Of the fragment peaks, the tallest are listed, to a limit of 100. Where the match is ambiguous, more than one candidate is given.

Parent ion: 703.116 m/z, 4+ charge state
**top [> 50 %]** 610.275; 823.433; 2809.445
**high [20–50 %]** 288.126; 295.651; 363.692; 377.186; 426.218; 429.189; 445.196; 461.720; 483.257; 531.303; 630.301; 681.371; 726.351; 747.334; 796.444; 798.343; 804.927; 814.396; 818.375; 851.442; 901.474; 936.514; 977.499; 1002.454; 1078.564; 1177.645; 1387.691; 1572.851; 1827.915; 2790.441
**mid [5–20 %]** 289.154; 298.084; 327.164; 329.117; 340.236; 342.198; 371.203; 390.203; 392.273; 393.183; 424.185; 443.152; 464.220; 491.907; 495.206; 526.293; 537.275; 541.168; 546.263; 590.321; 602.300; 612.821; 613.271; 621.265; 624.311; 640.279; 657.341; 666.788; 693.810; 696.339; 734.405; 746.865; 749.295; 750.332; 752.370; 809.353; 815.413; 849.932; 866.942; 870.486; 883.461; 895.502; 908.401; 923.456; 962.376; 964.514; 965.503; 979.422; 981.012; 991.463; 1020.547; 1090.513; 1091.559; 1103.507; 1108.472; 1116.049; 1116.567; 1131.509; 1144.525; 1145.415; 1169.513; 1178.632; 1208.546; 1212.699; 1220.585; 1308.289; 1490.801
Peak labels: 610.275 y4; 747.334 y5; 818.375 y6; 866.942 y14^2; 624.311 b5; 752.370 b7; 851.442 b8; 426.218 b8^2; 964.514 b9; 1827.915 y15-H2O; 1020.547 y17-H2O^2; 823.433 a8; 2809.445 p
Best match: GRHIC(+57.02)GAVLIDKTWLLSAAHC(+57.02)FQR
ID confidence: 90%
Modifications: carbamidomethylation on C5 and carbamidomethylation on C21
Calculated monoisotopic mass: 2808.4428 Da
Backbone bonds with an ion: 8 of 23
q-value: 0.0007

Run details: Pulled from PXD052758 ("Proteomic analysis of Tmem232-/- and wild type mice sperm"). Source species: Mus musculus. Experimental condition: material: sperm from caudal epididymis; time: 8 weeks old; multiplexed genotypes: Tmem232 knockout and wild type. The peptides come from proteins digested with trypsin. Instrument: timsTOF Pro. Note that fragments of known charge are reported as if singly charged.